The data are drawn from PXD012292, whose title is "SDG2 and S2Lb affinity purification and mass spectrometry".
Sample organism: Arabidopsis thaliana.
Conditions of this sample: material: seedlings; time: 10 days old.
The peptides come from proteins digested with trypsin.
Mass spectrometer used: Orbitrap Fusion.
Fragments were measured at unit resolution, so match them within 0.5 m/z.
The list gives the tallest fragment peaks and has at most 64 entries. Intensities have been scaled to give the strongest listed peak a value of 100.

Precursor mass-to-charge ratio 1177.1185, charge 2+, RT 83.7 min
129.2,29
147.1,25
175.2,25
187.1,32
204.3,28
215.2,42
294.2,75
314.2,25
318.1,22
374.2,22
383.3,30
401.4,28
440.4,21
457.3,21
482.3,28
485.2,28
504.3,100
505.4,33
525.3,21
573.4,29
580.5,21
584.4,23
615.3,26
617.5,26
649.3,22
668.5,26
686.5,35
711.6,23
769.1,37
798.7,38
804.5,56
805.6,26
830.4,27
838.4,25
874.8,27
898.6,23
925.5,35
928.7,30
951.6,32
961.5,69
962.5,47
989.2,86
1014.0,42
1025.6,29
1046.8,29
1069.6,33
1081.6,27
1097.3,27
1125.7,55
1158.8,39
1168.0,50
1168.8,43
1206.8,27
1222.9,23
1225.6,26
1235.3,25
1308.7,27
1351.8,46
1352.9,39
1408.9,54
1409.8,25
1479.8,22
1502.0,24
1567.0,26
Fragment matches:
147.1 → y1 +Q
294.2 → y2 +F
504.3 → y4 +PI
617.5 → y5 +L
1125.7 → y10
1351.8 → y12 +PE
1408.9 → y13 +G
1479.8 → y14 +A
1567.0 → y15 +S
215.2 → b2 +TI
314.2 → b3 +V
401.4 → b4 +S
686.5 → b7 +VGE
925.5 → b19(2+)
129.2 → y1-18
383.3 → b4-18
482.3 → b5-18
668.5 → b7-18
1081.6 → b12-18
187.1 → a2
1168.0 → prec-18(2+)
505.4 → y4 13C
1352.9 → y12 13C
1409.8 → y13 13C
Best candidate: TIVSVGETSAGPEPAKPDLPIFQ (prob. 0.99)
Molecular formula: C106H169N25O35
Calculated monoisotopic mass: 2352.2213 Da
Mass error: +0.5 ppm
Neutral mass: 2352.222 Da